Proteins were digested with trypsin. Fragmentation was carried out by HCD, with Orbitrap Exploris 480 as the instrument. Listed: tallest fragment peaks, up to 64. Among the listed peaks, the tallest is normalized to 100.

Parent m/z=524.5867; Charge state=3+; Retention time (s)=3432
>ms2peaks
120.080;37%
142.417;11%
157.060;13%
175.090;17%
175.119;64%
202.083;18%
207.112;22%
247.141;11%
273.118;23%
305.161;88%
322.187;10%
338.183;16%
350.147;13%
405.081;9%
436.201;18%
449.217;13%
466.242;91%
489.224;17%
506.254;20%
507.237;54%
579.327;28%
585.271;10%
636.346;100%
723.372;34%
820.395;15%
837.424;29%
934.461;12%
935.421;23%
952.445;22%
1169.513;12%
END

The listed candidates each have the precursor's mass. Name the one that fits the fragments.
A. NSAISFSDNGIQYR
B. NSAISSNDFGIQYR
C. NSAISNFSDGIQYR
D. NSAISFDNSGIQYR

D, NSAISFDNSGIQYR.

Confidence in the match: 99%
Matched peaks: 120.08 immonium F | 175.12 y_1 | 202.08 b_2 | 273.12 b_3 | 338.18 y_2 | 449.22 y_3-17 | 466.24 y_3 | 579.33 y_4 | 585.27 y_10-17^2 | 636.35 y_5 | 723.37 y_6 | 820.40 y_7-17 | 837.42 y_7 | 935.42 y_8-17 | 952.45 y_8 | 1169.51 y_10-17